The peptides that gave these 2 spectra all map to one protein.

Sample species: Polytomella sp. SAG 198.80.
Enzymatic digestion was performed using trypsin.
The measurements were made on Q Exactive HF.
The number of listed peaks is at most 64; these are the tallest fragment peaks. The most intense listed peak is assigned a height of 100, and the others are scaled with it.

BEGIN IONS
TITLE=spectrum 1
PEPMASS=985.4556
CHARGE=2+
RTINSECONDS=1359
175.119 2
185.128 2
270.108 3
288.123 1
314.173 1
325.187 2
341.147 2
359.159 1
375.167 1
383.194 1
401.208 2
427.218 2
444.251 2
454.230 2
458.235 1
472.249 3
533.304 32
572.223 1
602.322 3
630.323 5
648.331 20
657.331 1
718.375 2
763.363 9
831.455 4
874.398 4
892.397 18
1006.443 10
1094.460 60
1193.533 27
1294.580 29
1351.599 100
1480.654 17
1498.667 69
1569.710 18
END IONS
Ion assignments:
m/z 175.12: y1 +R
m/z 533.30: y5
m/z 648.33: y6 +N(deam)
m/z 763.36: y7 +D
m/z 892.40: y8 +E
m/z 1094.46: y10 +SD
m/z 1193.53: y11 +V
m/z 1294.58: y12 +T
m/z 1351.60: y13 +G
m/z 1498.67: y14 +F
m/z 1569.71: y15 +A
m/z 185.13: b2 +LA
m/z 314.17: b3 +E
m/z 401.21: b4 +S
m/z 472.25: b5 +A
m/z 630.32: y6-H2O
m/z 874.40: y8-H2O
m/z 1480.65: y14-H2O
m/z 383.19: b4-H2O
m/z 454.23: b5-H2O
m/z 359.16: int(AESA)
First choice: LAESAFGTVSDEDN(deam)STAVR, near certain

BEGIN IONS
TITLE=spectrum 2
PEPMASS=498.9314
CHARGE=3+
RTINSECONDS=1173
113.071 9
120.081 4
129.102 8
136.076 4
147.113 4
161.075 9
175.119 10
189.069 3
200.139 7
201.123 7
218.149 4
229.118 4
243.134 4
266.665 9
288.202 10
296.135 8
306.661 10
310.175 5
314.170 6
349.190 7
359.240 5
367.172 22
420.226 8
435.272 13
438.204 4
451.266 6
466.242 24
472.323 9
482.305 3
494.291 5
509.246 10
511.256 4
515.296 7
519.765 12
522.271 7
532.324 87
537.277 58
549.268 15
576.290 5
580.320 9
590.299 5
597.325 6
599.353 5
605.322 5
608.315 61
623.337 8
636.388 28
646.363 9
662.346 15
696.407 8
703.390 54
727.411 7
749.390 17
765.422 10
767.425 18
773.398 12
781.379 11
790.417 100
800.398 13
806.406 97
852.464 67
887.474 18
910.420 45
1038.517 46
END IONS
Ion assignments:
m/z 175.12: y1 +R
m/z 288.20: y2 +L
m/z 435.27: y3 +F
m/z 532.32: y4 +P
m/z 266.67: y4(2+)
m/z 646.36: y5 +N
m/z 703.39: y6 +G
m/z 790.42: y7 +S
m/z 887.47: y8 +P
m/z 296.14: b3 +ASH
m/z 367.17: b4 +A
m/z 466.24: b5 +V
m/z 537.28: b6 +A
m/z 608.32: b7 +A
m/z 515.30: y4-NH3
m/z 773.40: y7-NH3
m/z 590.30: b7-H2O
m/z 580.32: a7
m/z 120.08: Imm-F
First choice: ASHAVAAPSGNPFLR, near certain

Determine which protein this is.
mitochondrial processing peptidase (PPAR00522_LOCUS13793, A0A7S0V6E6, Polytomella parva).

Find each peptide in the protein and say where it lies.
ASHAVAAPSGNPFLR (23-37), LAESAFGTVSDEDNSTAVR (256-274).

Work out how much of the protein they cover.
7% of the protein: 34 of 494 residues.